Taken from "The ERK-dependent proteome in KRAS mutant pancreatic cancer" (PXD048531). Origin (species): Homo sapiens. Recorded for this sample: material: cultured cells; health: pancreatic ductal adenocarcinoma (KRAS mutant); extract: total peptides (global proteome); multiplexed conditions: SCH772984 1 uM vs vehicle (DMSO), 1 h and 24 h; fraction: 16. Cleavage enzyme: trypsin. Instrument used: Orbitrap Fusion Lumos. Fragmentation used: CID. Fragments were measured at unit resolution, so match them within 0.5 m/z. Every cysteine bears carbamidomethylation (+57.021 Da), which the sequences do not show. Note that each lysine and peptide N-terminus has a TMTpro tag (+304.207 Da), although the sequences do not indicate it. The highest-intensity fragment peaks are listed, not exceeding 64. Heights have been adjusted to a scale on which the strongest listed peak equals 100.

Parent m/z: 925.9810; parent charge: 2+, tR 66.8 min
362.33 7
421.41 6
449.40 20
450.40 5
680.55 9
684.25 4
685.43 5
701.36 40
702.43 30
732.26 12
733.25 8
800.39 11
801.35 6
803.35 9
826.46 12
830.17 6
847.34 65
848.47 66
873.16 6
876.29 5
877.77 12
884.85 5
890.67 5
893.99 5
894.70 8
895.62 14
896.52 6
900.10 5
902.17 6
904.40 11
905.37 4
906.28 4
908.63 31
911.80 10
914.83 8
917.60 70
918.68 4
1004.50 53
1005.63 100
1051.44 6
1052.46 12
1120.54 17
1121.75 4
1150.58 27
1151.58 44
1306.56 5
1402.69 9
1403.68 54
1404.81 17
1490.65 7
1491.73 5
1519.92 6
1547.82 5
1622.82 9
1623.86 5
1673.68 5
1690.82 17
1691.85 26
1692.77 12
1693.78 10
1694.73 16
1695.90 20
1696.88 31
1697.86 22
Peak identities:
701.36  y7
800.39  y8 +V
1004.50  y10 +GF
1402.69  y14
362.33  b1 +G
449.40  b2 +S
732.26  b5 +PGE
847.34  b6 +D
904.40  b7 +G
1051.44  b8 +F
1150.58  b9 +V
684.25  y7-17
876.29  a7
1306.56  a11
1490.65  a13
1547.82  a14
450.40  b2 isotope
801.35  y8 isotope
905.37  b7 isotope
Suggested sequence: GSPGEDGFVPSALGTR (highly likely)
Modifications: only the fixed ones
Formula: C74[13C]7H128N20[15N]2O27
Theoretical neutral mass: 1849.9495 Da
Precursor error: -1.1 ppm
Backbone bonds with an ion: 7 of 15
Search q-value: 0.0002